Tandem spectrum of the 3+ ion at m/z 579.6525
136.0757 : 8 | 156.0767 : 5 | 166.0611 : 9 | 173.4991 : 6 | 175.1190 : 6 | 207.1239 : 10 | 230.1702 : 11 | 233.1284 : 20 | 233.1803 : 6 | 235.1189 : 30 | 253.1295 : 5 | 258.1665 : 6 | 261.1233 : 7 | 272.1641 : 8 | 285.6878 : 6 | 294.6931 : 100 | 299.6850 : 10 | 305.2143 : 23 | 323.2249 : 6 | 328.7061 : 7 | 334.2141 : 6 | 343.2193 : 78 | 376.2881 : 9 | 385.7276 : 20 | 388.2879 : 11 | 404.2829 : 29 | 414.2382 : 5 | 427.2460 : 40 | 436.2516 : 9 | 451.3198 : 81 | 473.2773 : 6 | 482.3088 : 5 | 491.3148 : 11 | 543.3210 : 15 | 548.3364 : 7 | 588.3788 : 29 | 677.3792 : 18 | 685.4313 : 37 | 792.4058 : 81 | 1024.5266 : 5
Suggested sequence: [+304.2071]-VSGEDPYPHK[+304.2071] (confidence 99%)
Mods: a TMTpro tag on the N-terminus and a TMTpro tag on K10
Matched intensity: 74%
Backbone bonds with an ion: 8 of 9
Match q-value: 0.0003
Precursor neutral mass: 1735.936 Da
Annotated peaks: imm Y = 136.0757; int. PH-CO = 207.1239; int. PY-CO = 233.1284; int. PH = 235.1189; int. PY = 261.1233; y(2)++ = 294.6931; intact tag = 305.2143; y(3)++ = 343.2193; a(1)+ = 376.2881; b(1)+ = 404.2829; y(1)+ = 451.3198; y(5)++ = 473.2773; b(2)+ = 491.3148; b(3)+ = 548.3364; y(2)+ = 588.3788; b(4)+ = 677.3792; y(3)+ = 685.4313; b(5)+ = 792.4058

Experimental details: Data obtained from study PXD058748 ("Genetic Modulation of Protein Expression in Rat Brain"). organism=Rattus norvegicus. Conditions of this sample: material: whole brain. Digestion protease: trypsin. Precursors were fragmented using HCD; instrument: Orbitrap Fusion.